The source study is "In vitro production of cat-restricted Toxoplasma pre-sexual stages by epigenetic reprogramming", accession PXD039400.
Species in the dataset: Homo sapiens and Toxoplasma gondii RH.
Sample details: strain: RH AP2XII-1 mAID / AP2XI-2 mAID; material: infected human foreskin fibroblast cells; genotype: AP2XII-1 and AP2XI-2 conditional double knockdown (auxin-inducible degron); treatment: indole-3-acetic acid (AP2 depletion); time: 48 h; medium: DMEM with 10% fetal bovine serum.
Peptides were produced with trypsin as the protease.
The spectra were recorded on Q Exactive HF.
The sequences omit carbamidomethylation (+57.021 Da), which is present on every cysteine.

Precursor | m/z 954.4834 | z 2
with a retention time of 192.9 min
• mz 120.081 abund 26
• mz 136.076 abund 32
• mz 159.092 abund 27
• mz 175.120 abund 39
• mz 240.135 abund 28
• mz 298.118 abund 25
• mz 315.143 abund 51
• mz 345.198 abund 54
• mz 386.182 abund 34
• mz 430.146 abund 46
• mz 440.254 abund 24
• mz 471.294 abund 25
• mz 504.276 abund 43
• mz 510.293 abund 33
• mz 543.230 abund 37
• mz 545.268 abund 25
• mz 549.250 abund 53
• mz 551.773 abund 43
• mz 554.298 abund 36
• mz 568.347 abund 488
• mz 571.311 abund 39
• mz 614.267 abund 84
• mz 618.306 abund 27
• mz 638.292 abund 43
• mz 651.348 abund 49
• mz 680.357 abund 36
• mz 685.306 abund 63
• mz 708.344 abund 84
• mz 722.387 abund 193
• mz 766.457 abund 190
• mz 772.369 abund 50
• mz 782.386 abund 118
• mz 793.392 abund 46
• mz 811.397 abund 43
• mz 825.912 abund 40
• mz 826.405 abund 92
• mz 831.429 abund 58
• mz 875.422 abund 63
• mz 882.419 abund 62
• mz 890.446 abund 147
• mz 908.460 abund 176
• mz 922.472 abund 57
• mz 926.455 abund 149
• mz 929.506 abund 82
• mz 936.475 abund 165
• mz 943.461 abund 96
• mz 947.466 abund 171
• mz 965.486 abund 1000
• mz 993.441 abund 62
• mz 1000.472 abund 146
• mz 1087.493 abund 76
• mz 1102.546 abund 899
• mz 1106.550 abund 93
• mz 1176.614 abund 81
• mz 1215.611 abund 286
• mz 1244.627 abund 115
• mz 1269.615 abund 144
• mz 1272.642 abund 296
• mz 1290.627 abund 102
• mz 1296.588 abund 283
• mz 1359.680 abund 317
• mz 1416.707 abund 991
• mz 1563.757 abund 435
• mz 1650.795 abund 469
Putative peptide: GTVSFGSGLHGWAFTVER
Conf.: highly likely
Modified residues: none; Molecular formula: C87H126N24O25; Theoretical neutral mass: 1906.9326 Da; Intensity explained: 66%; Cleavages seen: 14 of 17; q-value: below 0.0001; Source protein: Elongation factor 2, putative (BN1205_043820, B6KID3); Residues: 201-218; Protein's organism: Toxoplasma gondii; Observed mass: 1906.952 Da
Matched peaks:
120.081,imm(F)
159.092,imm(W)
175.120,y1
240.135,b3-H2O
315.143,internal GWA
504.276,y4
551.773,y9(2+)
651.348,y5
680.357,y12(2+)
722.387,y6
782.386,y14(2+)
825.912,y15(2+)
875.422,y16(2+)
890.446,y7-H2O
908.460,y7
943.461,b10
947.466,y8-H2O
965.486,y8
1000.472,b11
1102.546,y9
1215.611,y10
1272.642,y11
1359.680,y12
1416.707,y13
1563.757,y14
1650.795,y15